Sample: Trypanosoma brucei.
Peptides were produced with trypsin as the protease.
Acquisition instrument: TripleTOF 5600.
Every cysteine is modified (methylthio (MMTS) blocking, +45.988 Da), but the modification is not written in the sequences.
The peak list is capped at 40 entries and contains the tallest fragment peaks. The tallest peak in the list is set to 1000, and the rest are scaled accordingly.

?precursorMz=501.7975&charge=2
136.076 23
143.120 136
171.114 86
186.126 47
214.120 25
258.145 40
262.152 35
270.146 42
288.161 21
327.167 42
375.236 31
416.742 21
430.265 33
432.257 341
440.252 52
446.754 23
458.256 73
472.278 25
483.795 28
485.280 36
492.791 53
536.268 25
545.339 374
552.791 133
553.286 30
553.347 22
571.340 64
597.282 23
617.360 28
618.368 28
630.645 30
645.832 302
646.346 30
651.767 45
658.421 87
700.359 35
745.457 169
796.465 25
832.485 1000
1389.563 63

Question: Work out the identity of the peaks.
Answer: 262.15 -> y2 +SR, 375.24 -> y3 +L, 432.26 -> y4 +G, 545.34 -> y5 +I, 658.42 -> y6 +L, 745.46 -> y7 +S, 832.49 -> y8 +S, 416.74 -> y8²⁺, 171.11 -> b2 +AV, 258.15 -> b3 +S, 458.26 -> b5 +SL, 571.34 -> b6 +I, 327.17 -> b4-H2O, 440.25 -> b5-H2O, 553.35 -> b6-H2O, 143.12 -> a2, 430.27 -> a5, 492.79 -> p-H2O²⁺

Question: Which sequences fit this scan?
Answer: AVSSLIGLSR [confident, 99%]

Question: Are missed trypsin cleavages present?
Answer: Missed cleavages: none.

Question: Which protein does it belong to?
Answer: Uncharacterized protein (Tb09.211.2180, Q38DT9), residues 54 to 63.

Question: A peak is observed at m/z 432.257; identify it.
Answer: mz=432.257; ion=y4; description=the last 4 residues (GLSR), charge 1+

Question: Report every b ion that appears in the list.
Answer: b2, b3, b5 and b6.